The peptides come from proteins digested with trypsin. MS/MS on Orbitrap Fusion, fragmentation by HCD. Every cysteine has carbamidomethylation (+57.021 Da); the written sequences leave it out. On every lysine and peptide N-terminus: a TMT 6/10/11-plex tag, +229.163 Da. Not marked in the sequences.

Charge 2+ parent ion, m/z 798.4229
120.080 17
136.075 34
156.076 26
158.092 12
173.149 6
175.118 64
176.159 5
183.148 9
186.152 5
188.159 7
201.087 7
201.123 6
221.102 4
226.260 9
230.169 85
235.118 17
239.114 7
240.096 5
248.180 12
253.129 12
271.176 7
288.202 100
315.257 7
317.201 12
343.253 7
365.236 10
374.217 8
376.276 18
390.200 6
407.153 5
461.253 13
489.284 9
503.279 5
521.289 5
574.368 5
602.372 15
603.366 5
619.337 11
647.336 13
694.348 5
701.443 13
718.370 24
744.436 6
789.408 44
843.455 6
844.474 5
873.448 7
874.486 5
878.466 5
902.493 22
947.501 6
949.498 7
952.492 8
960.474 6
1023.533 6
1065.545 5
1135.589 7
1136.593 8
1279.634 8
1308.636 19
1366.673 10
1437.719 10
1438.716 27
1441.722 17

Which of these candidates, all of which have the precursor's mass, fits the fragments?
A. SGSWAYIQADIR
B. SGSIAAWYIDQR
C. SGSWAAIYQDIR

Option C, SGSWAAIYQDIR.

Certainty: 99%
Peak identities: 136.075 imm. Y, 158.092 y1-17, 175.118 y1, 230.169 cleaved tag, 271.176 y2-17, 288.202 y2, 317.201 b1, 374.217 b2, 407.153 internal YQD, 461.253 b3, 619.337 a4, 647.336 b4, 694.348 y5, 718.370 b5, 789.408 b6, 878.466 y7, 902.493 b7, 949.498 y8, 1065.545 b8, 1135.589 y9, 1136.593 y9 isotope, 1279.634 y11, 1308.636 b10